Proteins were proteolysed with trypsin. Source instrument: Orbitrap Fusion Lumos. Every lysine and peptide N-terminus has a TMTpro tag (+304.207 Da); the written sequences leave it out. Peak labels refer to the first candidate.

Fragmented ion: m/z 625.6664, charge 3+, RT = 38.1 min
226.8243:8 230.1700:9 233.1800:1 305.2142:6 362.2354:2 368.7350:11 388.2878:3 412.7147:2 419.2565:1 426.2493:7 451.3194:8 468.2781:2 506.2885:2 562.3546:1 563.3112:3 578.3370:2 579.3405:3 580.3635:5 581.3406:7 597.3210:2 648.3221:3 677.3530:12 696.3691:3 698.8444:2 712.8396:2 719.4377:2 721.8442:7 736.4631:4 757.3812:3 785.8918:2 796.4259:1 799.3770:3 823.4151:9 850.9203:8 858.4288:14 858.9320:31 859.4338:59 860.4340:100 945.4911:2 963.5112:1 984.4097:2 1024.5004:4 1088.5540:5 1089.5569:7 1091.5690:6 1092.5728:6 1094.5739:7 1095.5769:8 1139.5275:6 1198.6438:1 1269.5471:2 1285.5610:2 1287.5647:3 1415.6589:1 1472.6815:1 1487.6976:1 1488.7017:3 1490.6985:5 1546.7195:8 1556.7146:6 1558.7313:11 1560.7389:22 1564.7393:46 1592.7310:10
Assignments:
451.32: y_1+
580.36: y_2+
736.46: y_3+
368.74: y_3++
426.25: y_4++
1198.64: y_7+
757.38: y_11++
362.24: b_1+
419.26: b_2+
506.29: b_3+
563.31: b_4+
677.35: b_5+
1024.50: b_8+
1139.53: b_9+
648.32: b_10++
712.84: b_11++
562.35: y_2-H2O+
719.44: y_3-NH3+
963.51: y_5-NH3+
305.21: whole tag
Leading candidate: GGSGNFAEDREK, 0.90
Molecular formula: C67[13C]14H129N19[15N]4O27
Share of listed intensity explained: 16%
Bonds covered: 9 of 11